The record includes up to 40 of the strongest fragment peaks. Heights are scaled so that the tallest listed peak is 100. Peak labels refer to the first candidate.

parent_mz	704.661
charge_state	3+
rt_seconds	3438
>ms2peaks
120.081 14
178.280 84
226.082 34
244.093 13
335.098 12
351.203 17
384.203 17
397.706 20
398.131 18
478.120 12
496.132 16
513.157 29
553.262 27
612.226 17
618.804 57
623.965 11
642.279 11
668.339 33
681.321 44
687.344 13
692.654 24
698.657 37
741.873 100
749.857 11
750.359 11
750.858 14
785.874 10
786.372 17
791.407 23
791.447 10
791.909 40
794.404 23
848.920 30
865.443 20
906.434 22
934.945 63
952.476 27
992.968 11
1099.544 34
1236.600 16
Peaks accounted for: immonium F = 120.081, b2-18 = 226.082, b2 = 244.093, y3 = 351.203, internal FVH = 384.203, y7(2+) = 397.706, b4-18 = 398.131, b5-18 = 513.157, y5 = 553.262, b6-18 = 612.226, y11(2+) = 618.804, y12(2+) = 668.339, y6 = 681.321, parent-18(3+) = 698.657, y13(2+) = 741.873, y14(2+) = 791.407, y14(2+) 13C = 791.909, y7 = 794.404, y15(2+) = 848.920, y8 = 865.443, y16(2+) = 906.434, y17(2+) = 934.945, y9 = 952.476, y10 = 1099.544, y11 = 1236.600
Likeliest peptide: ENGDDVFVHFSAIQSDGFK (confidence 99%)
Chemical formula: C94H134N24O32
Calculated mass: 2110.9596 Da
Explained intensity: 74%
Bonds covered: 14 of 18
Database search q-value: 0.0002
Species: Bacillus subtilis
Neutral mass: 2110.961 Da

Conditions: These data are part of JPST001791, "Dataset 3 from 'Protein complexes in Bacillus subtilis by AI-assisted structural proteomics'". The origin of the sample is Bacillus subtilis subsp. subtilis str. 168. Recorded for this sample: strain: 168; material: cells, soluble proteome; treatment: in-cell crosslinking with DSSO; extract: crosslinked peptides enriched by cation exchange and size exclusion chromatography. Peptides were generated by digestion with trypsin. What were the spectra measured on? Orbitrap Fusion Lumos.